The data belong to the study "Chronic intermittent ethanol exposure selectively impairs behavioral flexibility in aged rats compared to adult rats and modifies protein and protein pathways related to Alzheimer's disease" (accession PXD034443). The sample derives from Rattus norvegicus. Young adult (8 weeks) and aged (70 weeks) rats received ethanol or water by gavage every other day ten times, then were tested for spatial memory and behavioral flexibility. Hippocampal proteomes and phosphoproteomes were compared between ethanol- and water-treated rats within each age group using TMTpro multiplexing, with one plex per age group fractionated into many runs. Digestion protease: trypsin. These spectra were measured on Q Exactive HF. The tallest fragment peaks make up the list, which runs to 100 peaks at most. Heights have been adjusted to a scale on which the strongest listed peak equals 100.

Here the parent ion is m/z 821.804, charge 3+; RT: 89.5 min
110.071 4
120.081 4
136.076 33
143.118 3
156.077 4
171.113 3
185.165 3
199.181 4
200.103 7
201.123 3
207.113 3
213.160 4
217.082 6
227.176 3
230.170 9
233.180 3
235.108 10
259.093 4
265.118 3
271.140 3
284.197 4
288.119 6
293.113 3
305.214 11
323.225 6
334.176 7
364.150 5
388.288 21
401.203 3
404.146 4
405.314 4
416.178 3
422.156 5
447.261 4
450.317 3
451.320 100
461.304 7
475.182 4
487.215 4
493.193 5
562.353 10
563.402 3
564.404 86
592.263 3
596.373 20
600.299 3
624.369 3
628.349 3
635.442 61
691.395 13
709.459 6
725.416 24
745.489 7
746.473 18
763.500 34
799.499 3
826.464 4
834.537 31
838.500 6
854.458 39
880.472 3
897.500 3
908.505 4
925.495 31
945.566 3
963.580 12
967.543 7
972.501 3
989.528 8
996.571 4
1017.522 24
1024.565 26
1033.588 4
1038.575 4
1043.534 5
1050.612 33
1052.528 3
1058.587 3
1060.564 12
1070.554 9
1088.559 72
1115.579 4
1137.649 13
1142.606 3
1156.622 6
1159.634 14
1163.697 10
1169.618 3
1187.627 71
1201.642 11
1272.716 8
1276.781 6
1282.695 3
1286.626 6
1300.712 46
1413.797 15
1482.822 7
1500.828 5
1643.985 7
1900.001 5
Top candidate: YK[TMTpro]EEYAVLISEAQAIK[TMTpro] (prob. 0.99)
Calculated monoisotopic mass: 2462.3918 Da | Share of listed intensity explained: 79% | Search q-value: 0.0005
Ion assignments:
451.320  y1
564.404  y2
635.442  y3
763.500  y4
834.537  y5
963.580  y6
1050.612  y7
1163.697  y8
1276.781  y9
596.373  b2
725.416  b3
854.458  b4
1017.522  b5
1088.559  b6
1187.627  b7
1300.712  b8
1413.797  b9
1500.828  b10
1900.001  b14
745.489  y4-H2O
746.473  y4-NH3
945.566  y6-H2O
1033.588  y7-NH3
1070.554  b6-H2O
1169.618  b7-H2O
1282.695  b8-H2O
1482.822  b10-H2O
826.464  a4
989.528  a5
1060.564  a6
1159.634  a7
1272.716  a8
143.118  AV-CO internal
171.113  AV internal
185.165  VL-CO internal
199.181  LI-CO internal
200.103  AQ internal
201.123  IS internal
207.113  YA-CO internal
213.160  VL internal
217.082  SE internal
227.176  LI internal
235.108  YA internal
259.093  EE internal
265.118  EY-CO internal
271.140  AQA internal
284.197  AVL internal
288.119  SEA internal
293.113  EY internal
334.176  YAV internal
364.150  EYA internal
401.203  ISEA internal
404.146  EEY-H2O internal
416.178  SEAQ internal
422.156  EEY internal
447.261  YAVL internal
493.193  EEYA internal
562.353  K[TMTpro]E internal
691.395  K[TMTpro]EE internal
136.076  imm(Y)
305.214  tag ion